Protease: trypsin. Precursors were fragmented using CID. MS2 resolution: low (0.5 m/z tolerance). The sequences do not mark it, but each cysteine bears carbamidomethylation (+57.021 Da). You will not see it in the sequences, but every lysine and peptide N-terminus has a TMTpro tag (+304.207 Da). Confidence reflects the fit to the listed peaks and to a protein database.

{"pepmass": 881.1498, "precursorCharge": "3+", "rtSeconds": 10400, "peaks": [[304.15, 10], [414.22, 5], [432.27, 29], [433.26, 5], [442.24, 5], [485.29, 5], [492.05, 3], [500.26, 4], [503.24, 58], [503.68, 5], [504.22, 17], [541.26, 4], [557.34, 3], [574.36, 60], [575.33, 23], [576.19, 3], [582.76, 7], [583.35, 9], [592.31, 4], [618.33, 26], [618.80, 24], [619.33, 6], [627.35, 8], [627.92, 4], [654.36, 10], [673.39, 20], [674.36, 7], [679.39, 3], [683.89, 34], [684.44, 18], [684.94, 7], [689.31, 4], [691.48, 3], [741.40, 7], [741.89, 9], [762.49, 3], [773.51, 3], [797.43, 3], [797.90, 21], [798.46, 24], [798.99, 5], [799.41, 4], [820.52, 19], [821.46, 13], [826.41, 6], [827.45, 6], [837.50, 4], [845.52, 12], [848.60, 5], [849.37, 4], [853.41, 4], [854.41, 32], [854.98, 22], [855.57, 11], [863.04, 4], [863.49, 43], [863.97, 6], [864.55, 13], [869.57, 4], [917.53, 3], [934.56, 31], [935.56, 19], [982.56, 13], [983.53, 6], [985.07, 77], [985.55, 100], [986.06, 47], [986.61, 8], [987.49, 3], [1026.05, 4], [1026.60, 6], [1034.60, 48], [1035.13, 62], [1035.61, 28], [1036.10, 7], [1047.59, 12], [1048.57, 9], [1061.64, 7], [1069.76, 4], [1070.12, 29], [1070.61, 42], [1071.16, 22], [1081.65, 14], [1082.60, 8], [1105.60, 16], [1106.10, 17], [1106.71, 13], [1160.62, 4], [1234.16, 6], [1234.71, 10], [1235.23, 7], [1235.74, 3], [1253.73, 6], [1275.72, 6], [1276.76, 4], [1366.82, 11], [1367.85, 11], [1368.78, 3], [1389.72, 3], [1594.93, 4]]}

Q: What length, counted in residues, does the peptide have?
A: The peptide is 21 residues long.

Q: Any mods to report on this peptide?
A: Yes. On the peptide: oxidation on M2.

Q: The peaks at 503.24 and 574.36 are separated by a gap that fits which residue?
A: Difference 71.12, in line with alanine (A) (residue mass 71.04).

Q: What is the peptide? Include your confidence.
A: QM(+15.99)VFGVVTAIDLLNFVAAQER - confident

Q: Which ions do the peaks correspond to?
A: 985.07: b15++ | 574.36: y5 | 503.24: y4 | 1034.60: b16++ | 683.89: b10++ | 854.41: b13++ | 934.56: y8 | 1070.12: b17++ | 432.27: y3 | 575.33: y5 iso1 | 797.90: b12++ | 673.39: y6 | 935.56: y8 iso1 | 820.52: y7 | 1106.10: b18++ | 1081.65: b7 | 982.56: b6 | 845.52: b13-H2O++ | 1047.59: y9 | 1366.82: b10 | 1367.85: b10 iso1 | 304.15: y2 | 741.89: b11++ | 1048.57: y9 iso1 | 1082.60: b7 iso1 | 674.36: y6 iso1 | 826.41: b4 | 1253.73: b9 | 1275.72: y11 | 983.53: b6 iso1 | 485.29: y4-H2O | 414.22: y3-H2O | 1594.93: b12 | 1276.76: y11 iso1 | 679.39: b3 | 917.53: y8-NH3 | 557.34: y5-NH3

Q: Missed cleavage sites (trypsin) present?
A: Missed sites: 0.

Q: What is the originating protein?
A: Cystathionine beta-synthase (CBS, P35520), residues 528 to 548.